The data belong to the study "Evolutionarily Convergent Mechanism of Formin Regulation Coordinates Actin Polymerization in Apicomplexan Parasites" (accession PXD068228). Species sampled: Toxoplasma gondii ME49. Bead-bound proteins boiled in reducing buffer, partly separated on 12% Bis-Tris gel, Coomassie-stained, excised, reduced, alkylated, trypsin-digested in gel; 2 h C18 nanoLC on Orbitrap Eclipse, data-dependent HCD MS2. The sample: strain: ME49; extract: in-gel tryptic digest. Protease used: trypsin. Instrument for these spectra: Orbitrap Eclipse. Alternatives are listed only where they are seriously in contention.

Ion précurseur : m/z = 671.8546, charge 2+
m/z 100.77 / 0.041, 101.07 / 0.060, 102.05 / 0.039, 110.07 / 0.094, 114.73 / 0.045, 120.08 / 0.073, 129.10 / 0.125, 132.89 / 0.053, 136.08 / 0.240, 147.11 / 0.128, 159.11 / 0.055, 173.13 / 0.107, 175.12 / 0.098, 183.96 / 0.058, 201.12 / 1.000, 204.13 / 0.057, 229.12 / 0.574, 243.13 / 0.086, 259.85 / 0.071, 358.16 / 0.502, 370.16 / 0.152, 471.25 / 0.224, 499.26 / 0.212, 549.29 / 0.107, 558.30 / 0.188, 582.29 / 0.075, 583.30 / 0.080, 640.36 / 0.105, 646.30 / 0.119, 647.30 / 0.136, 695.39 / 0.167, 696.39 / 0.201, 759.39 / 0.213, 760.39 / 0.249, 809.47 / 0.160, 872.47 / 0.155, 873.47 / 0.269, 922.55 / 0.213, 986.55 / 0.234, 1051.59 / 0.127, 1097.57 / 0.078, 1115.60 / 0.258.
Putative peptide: DIELLLM(+15.99)HNTK
Posterior probability: 99%
Next best: -
Molecular formula: C58H99N15O19S; Monoisotopic mass: 1341.6962 Da; Intensity explained: 53%; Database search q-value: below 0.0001; Protein's organism: Toxoplasma gondii; Observed mass: 1341.695 Da; Order not fixed by the main ion series: D1-I2, H8-T10
Assigned peaks: 102.05 (immonium E), 110.07 (immonium H), 129.10 (y1-H2O), 147.11 (y1), 201.12 (a2), 229.12 (b2), 243.13 (int IE), 358.16 (b3), 471.25 (b4), 499.26 (y4), 549.29 (y9-NH3++), 646.30 (y5), 695.39 (y6-CH4SO), 759.39 (y6), 872.47 (y7), 1097.57 (y9-NH3)